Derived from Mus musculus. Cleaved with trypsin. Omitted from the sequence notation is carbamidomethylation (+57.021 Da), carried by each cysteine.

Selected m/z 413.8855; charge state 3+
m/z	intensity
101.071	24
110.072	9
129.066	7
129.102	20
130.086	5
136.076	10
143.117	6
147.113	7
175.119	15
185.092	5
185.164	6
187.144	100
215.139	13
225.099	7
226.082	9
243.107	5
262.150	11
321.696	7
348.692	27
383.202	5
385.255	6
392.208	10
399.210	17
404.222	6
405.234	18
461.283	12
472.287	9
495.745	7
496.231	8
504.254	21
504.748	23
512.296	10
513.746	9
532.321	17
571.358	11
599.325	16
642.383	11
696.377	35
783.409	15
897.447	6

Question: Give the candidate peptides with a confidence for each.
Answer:
- TLQNSPSLHSR | firm, 99%

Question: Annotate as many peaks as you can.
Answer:
175.119 → y1
262.150 → y2
399.210 → y3
512.296 → y4
599.325 → y5
696.377 → y6
348.692 → y6^2+
783.409 → y7
392.208 → y7^2+
897.447 → y8
215.139 → b2
383.202 → y7-H2O^2+
504.254 → y9-H2O^2+
504.748 → y9-NH3^2+
187.144 → a2
185.092 → int(SP)
225.099 → int(HS)
243.107 → int(QN)
101.071 → Q immonium
110.072 → H immonium